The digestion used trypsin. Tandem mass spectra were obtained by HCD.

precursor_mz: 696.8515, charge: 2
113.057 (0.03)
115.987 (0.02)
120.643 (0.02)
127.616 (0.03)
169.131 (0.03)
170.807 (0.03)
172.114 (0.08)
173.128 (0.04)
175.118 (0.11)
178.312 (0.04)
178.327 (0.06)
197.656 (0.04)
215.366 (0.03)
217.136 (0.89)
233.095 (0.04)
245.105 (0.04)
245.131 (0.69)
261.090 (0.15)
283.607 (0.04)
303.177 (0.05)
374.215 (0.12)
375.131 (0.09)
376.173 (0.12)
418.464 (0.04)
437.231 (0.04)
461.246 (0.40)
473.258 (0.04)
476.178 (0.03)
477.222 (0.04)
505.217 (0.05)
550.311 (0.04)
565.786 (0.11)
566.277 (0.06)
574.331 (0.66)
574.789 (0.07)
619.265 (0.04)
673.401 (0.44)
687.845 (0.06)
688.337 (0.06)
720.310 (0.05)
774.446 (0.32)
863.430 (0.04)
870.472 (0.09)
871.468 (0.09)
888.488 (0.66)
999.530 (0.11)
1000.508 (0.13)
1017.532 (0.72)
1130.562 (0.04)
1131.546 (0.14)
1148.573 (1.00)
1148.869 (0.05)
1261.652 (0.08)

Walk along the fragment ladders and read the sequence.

The uncharged mass of the precursor at m/z 696.8515 (2+) is 1391.688 Da.

Start at 19.018 (water plus a proton) and follow the y series from the C-terminus:
y1 175.118: +156.100 = R
y2 303.177: +128.059 = Q
y3 374.215: +71.038 = A
y4 461.246: +87.031 = S
y5 574.331: +113.085 = L/I
y6 673.401: +99.070 = V
y7 774.446: +101.045 = T
y8 888.488: +114.042 = N
y9 1017.532: +129.044 = E
y10 1148.573: +131.041 = M
y11 1261.652: +113.079 = L/I
Last y -> MH+ (whole peptide): 131.04 = M

b ladder, starting at 1.007 for a proton, read from the N-terminus:
b2 245.131: +244.124 = a gap that fits F + P, or L/I + M (order open)
b3 376.173: +131.042 = M
b4 505.217: +129.044 = E
b6 720.310: +215.093 = a gap that fits N + T, or Q + S (order open)

The matched peptide reads MLMENTVLSAQR and has a calculated mass of 1391.690 Da. These steps cannot tell L from I.

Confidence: 99%
Fragment ions: 175.118 -> y1; 217.136 -> a2; 233.095 -> internal ME-CO; 245.131 -> b2; 261.090 -> internal ME; 303.177 -> y2; 374.215 -> y3; 375.131 -> internal MEN; 376.173 -> b3; 461.246 -> y4; 476.178 -> internal MENT; 477.222 -> a4; 505.217 -> b4; 565.786 -> y10-H2O^2; 566.277 -> y10-NH3^2; 574.331 -> y5; 574.789 -> y10^2; 673.401 -> y6; 687.845 -> precursor-H2O^2; 688.337 -> precursor-NH3^2; 720.310 -> b6; 774.446 -> y7; 870.472 -> y8-H2O; 871.468 -> y8-NH3; 888.488 -> y8; 999.530 -> y9-H2O; 1000.508 -> y9-NH3; 1017.532 -> y9; 1130.562 -> y10-H2O; 1131.546 -> y10-NH3; 1148.573 -> y10; 1261.652 -> y11